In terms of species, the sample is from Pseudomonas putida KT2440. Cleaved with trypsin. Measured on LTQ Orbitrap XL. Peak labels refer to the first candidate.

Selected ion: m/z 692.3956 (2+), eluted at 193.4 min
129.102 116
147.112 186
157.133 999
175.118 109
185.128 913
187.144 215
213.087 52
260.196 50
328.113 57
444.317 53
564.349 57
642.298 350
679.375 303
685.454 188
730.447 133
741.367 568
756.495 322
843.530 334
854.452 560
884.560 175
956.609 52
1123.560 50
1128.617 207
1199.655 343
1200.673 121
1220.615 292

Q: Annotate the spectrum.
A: 157.13 is a2+, 185.13 is b2+, 1199.66 is y11+, 756.50 is y7+, 1128.62 is y10+, 685.45 is y6+, 147.11 is y1+, 884.56 is y8+, 129.10 is y1-H2O+, 444.32 is y4+, 260.20 is y2+

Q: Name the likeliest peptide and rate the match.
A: ALADEQALQALLK (very strong)